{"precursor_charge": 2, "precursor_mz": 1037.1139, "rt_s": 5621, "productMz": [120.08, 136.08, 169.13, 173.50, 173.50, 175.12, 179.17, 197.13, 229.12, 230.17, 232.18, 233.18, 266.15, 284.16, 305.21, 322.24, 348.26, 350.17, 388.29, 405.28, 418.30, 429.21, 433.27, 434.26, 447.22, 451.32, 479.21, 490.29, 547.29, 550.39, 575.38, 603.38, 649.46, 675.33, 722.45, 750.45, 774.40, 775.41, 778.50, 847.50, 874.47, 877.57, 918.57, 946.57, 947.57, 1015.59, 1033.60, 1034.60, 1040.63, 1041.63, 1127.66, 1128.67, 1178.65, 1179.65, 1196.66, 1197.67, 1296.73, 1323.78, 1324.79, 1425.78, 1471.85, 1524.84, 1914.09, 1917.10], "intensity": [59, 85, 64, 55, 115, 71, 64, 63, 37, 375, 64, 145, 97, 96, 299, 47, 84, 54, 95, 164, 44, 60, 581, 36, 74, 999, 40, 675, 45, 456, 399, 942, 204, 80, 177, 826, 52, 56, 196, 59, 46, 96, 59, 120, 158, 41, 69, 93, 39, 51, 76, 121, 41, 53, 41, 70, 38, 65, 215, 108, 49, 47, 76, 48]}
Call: (+304.21)-QGIFPVSYVEVVK(+304.21) (99%)
Mods: a TMTpro tag on the N-terminus and a TMTpro tag on K13
Calculated mass: 2072.2167 Da
Share of listed intensity explained: 75%
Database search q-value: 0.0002
Protein match: Sorbin and SH3 domain-containing protein 2 (Sorbs2, O35413)
Position in protein: 1082-1094
Species: Rattus norvegicus
Measured neutral mass: 2072.213 Da
Residues the ladder does not order: none
Fragment annotation: 451.32: y1 | 603.38: b3 | 750.45: b4 | 490.29: b2 | 433.27: b1 | 550.39: y2 | 575.38: a3 | 305.21: cleaved tag | 649.46: y3 | 778.50: y4 | 722.45: a4 | 405.28: a1 | 946.57: b6 | 266.15: internal-PVS-H2O | 877.57: y5 | 284.16: internal-PVS | 136.08: imm(Y) | 675.33: internal-PVSYVE | 1127.66: y7 | 447.22: internal-PVSY | 1033.60: b7 | 1323.78: y9 | 169.13: internal-PV-CO | 197.13: internal-PV | 120.08: imm(F) | 847.50: b5 | 918.57: a6 | 350.17: internal-VSY | 1179.65: b8-H2O M+1 | 1041.63: y6 M+1 | 1015.59: b7-H2O | 1178.65: b8-H2O | 1196.66: b8 | 479.21: internal-SYVE | 1040.63: y6 | 229.12: internal-VE

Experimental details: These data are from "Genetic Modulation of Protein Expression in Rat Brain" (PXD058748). The sample was prepared from Rattus norvegicus. Sample details: material: whole brain. The protease here was trypsin. The measurements used Orbitrap Fusion as the mass spectrometer and HCD for fragmentation.